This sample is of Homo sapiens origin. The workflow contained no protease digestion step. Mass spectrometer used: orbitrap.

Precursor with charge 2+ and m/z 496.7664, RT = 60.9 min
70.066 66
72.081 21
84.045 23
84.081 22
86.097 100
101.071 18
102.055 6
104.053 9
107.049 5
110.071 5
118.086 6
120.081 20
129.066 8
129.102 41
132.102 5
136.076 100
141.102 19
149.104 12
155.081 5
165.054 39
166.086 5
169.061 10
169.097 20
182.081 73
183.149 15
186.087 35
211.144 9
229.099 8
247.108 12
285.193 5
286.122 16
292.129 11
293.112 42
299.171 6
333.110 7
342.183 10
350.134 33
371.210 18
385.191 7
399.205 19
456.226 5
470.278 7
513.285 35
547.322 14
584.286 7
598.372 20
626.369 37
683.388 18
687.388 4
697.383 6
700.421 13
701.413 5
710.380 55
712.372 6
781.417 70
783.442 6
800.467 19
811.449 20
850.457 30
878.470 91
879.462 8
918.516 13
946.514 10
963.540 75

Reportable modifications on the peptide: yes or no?
No.

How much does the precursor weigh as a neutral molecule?
The expression (m/z − 1.00728) × 2 evaluates to 991.518 Da.

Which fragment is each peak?
| m/z | ion |
|---|---|
| 182.081 | y1 +Y |
| 285.193 | b3 +KVG |
| 513.285 | b5 +PM |
| 626.369 | b6 +I |
| 683.388 | b7 +G |
| 811.449 | b8 +Q |
| 292.129 | y2-H2O |
| 293.112 | y2-NH3 |
| 350.134 | y3-NH3 |
| 211.144 | b2-NH3 |
| 598.372 | a6 |
| 286.122 | int. GPM |
| 299.171 | int. IGQ |
| 342.183 | int. PMI |
| 385.191 | int. VGPM |
| 399.205 | int. GPMI |
| 70.066 | P immonium |
| 72.081 | V immonium |
| 84.045 | Q-NH3 immonium |
| 84.081 | K-NH3 immonium |
| 86.097 | L/I immonium |
| 101.071 | Q immonium |
| 104.053 | M immonium |
| 136.076 | Y immonium |

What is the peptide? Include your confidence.
1. KVGPMIGQY (prob. 0.99)